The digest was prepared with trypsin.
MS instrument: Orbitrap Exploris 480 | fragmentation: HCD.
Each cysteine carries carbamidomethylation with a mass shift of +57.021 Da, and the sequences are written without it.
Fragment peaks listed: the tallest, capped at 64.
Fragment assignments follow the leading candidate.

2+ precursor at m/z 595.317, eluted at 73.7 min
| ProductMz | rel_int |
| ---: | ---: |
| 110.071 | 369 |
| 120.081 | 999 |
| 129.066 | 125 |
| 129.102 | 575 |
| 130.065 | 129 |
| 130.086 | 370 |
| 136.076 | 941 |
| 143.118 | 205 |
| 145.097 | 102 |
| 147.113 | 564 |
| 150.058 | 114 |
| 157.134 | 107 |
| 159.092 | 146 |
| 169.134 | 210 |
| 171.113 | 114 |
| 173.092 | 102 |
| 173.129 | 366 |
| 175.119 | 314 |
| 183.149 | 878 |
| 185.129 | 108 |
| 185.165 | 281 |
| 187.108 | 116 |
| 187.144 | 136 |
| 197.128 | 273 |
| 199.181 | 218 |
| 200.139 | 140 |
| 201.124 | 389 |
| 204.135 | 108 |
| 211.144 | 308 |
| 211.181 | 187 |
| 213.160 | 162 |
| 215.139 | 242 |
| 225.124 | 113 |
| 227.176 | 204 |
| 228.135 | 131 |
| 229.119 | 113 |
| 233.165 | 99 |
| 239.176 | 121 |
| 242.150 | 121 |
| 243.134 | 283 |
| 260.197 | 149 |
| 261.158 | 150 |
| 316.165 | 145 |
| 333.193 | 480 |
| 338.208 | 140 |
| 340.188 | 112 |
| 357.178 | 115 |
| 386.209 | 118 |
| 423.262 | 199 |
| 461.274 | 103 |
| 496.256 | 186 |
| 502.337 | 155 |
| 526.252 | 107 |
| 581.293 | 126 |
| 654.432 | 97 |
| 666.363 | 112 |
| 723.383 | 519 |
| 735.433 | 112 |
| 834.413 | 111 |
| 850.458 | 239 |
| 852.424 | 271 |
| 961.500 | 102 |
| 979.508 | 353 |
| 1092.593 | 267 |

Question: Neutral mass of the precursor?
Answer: The neutral mass is 1188.619 Da, from (m/z − 1.00728) × 2.

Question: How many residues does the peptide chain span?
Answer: Length: 10 residues.

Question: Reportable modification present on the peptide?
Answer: Yes, cyclisation to pyroglutamate on the N-terminus.

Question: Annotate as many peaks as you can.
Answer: y1 +K (147.113); y2 +W (333.193); y3 +Y (496.256); y5 +GL (666.363); y6 +G (723.383); y7 +E (852.424); b2 +[Gln->pyro-Glu]-QL (225.124); b3 +L (338.208); b6 +EGG (581.293); y1-H2O (129.102); y1-NH3 (130.086); y2-NH3 (316.165); y7-H2O (834.413); a2 (197.128); GGL internal (228.135); LEGG internal (357.178); imm Y (136.076); imm W (159.092)

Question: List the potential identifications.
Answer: {"[Gln->pyro-Glu]-QLLEGGLYWK": "99%"}

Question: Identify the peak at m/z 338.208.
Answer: At m/z 338.208 the ion is b3, which denotes the first 3 residues (QLL), charge 1+.